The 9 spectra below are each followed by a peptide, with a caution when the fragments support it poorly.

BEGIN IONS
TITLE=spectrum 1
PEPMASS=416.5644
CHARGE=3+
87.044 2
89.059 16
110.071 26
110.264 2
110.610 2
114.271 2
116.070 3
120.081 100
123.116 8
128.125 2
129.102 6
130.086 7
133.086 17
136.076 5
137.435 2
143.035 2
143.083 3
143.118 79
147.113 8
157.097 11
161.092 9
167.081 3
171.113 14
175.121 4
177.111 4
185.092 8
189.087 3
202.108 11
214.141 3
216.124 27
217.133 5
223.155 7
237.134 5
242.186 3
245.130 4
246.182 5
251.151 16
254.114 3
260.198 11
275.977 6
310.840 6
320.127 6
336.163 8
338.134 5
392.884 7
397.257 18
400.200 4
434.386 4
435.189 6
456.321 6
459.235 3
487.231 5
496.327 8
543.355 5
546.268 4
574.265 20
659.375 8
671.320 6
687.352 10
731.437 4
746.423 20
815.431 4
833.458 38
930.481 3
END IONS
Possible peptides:
1. GIFPSSYVHLK, near certain, 99%
Precursor mass error: +0.3 ppm | Explained intensity: 67% | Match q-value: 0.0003 | Neutral mass: 1246.671 Da
Annotation: immonium H at 110.071; immonium F at 120.081; y1-H2O at 129.102; y1-NH3 at 130.086; immonium Y at 136.076; a2 at 143.118; y1 at 147.113; internal PS-CO at 157.097; internal PS-H2O at 167.081; b2 at 171.113; internal PS at 185.092; internal FP-CO at 217.133; internal HL-CO at 223.155; internal VH at 237.134; y2-H2O at 242.186; internal FP at 245.130; internal HL at 251.151; y2 at 260.198; y8+++ at 310.840; internal SSY-H2O at 320.127; internal SSY at 338.134; y3 at 397.257; internal YVH at 400.200; internal PSSY at 435.189; internal SYVH at 487.231; y4 at 496.327; internal PSSYVH at 671.320; y6 at 746.423; y7-H2O at 815.431; y7 at 833.458

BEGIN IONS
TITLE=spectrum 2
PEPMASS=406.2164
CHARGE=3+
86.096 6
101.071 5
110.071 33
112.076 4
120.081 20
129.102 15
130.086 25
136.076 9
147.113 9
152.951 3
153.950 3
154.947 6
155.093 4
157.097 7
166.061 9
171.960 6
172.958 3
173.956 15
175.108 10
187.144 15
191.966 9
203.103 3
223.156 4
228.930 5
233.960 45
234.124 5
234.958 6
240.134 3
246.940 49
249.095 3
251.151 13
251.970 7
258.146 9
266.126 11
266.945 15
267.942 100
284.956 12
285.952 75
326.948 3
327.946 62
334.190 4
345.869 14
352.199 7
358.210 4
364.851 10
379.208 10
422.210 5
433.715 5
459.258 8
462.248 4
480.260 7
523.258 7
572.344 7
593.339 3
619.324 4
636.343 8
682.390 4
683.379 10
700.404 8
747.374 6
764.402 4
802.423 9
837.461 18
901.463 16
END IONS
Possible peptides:
1. TTIHQLTM(ox)QK, near certain, 99%
Precursor mass error: -0.6 ppm | Explained intensity: 25% | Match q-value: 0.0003 | Neutral mass: 1215.627 Da
Annotation: immonium L/I at 86.096; immonium Q at 101.071; immonium H at 110.071; y1-H2O at 129.102; y1-NH3 at 130.086; y1 at 147.113; a2 at 175.108; b2 at 203.103; y2-NH3 at 258.146; y3-CH4SO at 358.210; y3 at 422.210; y4-CH4SO at 459.258; y4 at 523.258; y5-CH4SO at 572.344; y5 at 636.343; y6-CH4SO at 700.404; y6-NH3 at 747.374; y6 at 764.402; y7-CH4SO at 837.461; y7 at 901.463

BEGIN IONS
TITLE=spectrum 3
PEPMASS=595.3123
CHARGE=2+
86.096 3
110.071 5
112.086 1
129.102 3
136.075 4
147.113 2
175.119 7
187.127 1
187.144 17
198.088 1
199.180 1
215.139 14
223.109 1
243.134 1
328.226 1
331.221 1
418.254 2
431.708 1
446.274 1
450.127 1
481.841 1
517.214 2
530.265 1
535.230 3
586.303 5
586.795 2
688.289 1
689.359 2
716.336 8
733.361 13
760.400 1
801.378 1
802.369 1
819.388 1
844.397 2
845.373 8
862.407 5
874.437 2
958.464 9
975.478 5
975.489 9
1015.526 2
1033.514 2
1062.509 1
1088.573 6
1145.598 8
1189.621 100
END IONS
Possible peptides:
1. TLIHCYGGLGR, very likely, 90%
Neutral mass: 1188.610 Da
Annotation: immonium L/I at 86.096; immonium H at 110.071; immonium R-NH3 at 112.086; immonium Y at 136.075; y1 at 175.119; a2 at 187.144; b2 at 215.139; b3 at 328.226; y8++ at 431.708; precursor-H2O++ at 586.303; precursor-NH3++ at 586.795; y8-NH3 at 845.373; y8 at 862.407; b9 at 958.464; y9 at 975.478; y10 at 1088.573; precursor at 1189.621

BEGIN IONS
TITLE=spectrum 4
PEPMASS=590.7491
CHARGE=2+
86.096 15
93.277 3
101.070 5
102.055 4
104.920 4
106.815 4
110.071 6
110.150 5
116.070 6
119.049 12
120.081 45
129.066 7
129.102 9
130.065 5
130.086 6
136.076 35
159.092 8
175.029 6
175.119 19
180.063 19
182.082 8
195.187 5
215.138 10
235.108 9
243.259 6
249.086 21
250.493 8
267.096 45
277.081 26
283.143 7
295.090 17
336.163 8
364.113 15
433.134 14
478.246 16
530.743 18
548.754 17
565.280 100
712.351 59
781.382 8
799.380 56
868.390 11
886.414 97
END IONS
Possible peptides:
1. TM[+15.9949]HEQM[+15.9949]CLR, very likely, 90%
Neutral mass: 1179.484 Da
Annotation: immonium L/I at 86.096; immonium Q at 101.070; immonium E at 102.055; immonium H at 110.071; y1 at 175.119; b2 at 249.086

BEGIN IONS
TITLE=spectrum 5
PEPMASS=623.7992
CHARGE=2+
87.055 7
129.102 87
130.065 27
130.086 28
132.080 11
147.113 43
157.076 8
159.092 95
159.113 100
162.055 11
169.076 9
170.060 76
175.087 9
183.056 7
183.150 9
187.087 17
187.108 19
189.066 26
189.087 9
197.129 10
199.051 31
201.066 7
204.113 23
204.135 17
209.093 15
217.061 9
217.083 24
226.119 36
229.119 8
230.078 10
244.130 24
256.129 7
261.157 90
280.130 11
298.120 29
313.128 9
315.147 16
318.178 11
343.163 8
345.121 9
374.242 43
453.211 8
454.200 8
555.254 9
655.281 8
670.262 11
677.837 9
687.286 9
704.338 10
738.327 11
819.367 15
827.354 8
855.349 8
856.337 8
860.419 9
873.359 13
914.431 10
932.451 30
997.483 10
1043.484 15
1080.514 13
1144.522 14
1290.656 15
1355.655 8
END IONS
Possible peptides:
1. LNASDADEGINK, likely, 70%
2. something unlisted, long shot, 30%
Neutral mass: 1245.584 Da
Annotation: immonium N at 87.055; y1-H2O at 129.102; y1-NH3 at 130.086; y1 at 147.113; y2-NH3 at 244.130; y2 at 261.157; y3 at 374.242; b7-NH3 at 670.262; b7 at 687.286; b9-H2O at 855.349; b9-NH3 at 856.337; b9 at 873.359

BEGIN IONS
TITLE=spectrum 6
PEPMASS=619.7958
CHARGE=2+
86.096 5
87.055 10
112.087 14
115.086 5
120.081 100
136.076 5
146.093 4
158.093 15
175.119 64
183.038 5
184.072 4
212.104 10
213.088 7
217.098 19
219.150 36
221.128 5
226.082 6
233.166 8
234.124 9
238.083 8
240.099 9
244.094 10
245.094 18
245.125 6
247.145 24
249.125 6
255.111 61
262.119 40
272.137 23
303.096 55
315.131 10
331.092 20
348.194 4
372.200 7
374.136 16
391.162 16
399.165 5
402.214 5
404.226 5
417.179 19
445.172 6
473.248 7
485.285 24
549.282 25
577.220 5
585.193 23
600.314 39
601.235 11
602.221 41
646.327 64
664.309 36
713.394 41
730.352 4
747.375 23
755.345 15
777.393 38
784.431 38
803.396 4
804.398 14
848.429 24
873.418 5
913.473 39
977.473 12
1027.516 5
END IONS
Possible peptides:
1. FNEALDIM(ox)NR, near certain, 99%
Precursor mass error: +0.7 ppm | Explained intensity: 55% | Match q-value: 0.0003 | Neutral mass: 1237.577 Da
Annotation: immonium L/I at 86.096; immonium N at 87.055; immonium R-NH3 at 112.087; immonium F at 120.081; y1-NH3 at 158.093; y1 at 175.119; a2 at 234.124; b2-NH3 at 245.094; b2 at 262.119; y2-NH3 at 272.137; internal NEA at 315.131; y3-CH4SO at 372.200; b3-NH3 at 374.136; b3 at 391.162; b4-NH3 at 445.172; y4-CH4SO at 485.285; y4 at 549.282; y5-CH4SO at 600.314; y5 at 664.309; y6-CH4SO at 713.394; y6 at 777.393; y7-CH4SO at 784.431; b7 at 803.396; y7 at 848.429; y8-CH4SO at 913.473; y8 at 977.473; y9-CH4SO at 1027.516

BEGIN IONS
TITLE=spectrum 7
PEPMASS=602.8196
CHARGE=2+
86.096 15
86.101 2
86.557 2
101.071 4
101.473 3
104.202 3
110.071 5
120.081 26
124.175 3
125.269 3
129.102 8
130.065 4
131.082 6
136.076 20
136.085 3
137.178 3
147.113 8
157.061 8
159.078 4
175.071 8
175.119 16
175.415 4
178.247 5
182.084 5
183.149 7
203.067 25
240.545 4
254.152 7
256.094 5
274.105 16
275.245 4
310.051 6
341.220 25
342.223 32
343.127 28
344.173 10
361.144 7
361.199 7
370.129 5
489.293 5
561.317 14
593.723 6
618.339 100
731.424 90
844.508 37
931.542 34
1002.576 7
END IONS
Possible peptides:
1. SDASLLGSLWR, near certain, 99%
Precursor mass error: -0.1 ppm | Explained intensity: 65% | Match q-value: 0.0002 | Neutral mass: 1203.625 Da
Annotation: immonium L/I at 86.096; internal AS-CO at 131.082; internal AS at 159.078; a2 at 175.071; y1 at 175.119; b2 at 203.067; b3-H2O at 256.094; b3 at 274.105; b4-H2O at 343.127; y2-NH3 at 344.173; y2 at 361.199; y4 at 561.317; y5 at 618.339; y6 at 731.424; y7 at 844.508; y8 at 931.542; y9 at 1002.576

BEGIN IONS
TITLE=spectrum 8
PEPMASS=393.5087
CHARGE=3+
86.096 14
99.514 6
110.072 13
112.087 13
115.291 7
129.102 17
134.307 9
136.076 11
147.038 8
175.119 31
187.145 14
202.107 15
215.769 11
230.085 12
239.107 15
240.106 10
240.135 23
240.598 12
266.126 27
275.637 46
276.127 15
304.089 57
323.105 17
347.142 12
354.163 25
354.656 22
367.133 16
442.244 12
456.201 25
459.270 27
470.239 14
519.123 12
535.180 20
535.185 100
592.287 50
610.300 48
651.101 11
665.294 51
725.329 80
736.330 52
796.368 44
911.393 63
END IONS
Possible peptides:
1. HLCM[+15.9949]ECLGTR, very likely, 90%
Neutral mass: 1177.504 Da
Annotation: immonium L/I at 86.096; immonium H at 110.072; immonium R-NH3 at 112.087; y1 at 175.119; b3 at 354.163; b6++ at 367.133

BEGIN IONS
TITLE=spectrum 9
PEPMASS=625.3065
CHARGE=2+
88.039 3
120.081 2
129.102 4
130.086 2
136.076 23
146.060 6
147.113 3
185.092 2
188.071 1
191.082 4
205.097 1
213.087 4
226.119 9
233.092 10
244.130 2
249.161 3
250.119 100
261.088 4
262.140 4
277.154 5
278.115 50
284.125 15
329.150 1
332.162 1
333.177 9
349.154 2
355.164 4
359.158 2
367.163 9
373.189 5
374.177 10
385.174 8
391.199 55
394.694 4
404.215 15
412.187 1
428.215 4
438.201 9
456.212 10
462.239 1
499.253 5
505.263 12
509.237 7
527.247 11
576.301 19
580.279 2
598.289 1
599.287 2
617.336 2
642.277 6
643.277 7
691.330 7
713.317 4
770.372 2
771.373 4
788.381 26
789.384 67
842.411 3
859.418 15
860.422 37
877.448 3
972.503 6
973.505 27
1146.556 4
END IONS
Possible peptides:
1. NYLAPDATAADK, near certain, 99%
Precursor mass error: -0.1 ppm | Explained intensity: 63% | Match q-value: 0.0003 | Neutral mass: 1248.598 Da
Annotation: immonium D at 88.039; y1-H2O at 129.102; y1-NH3 at 130.086; immonium Y at 136.076; y1 at 147.113; internal PD-CO at 185.092; internal PD at 213.087; y2-H2O at 244.130; internal YL-CO at 249.161; a2 at 250.119; b2-NH3 at 261.088; y2 at 262.140; internal YL at 277.154; b2 at 278.115; internal APD at 284.125; y3 at 333.177; internal APDA at 355.164; internal DATA at 359.158; b3-H2O at 373.189; internal PDAT at 385.174; b3 at 391.199; y8++ at 394.694; y4 at 404.215; internal PDATA at 456.212; b4 at 462.239; y5 at 505.263; internal PDATAA at 527.247; y6 at 576.301; y7 at 691.330; y8-H2O at 770.372; y8 at 788.381; y9 at 859.418; y10 at 972.503

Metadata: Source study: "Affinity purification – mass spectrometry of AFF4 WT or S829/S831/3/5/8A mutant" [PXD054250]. Origin (species): Homo sapiens. Digestion protease: trypsin. MS instrument: Orbitrap Fusion Lumos. Processing: isotope clusters collapsed and converted to charge 1; other peaks left as measured.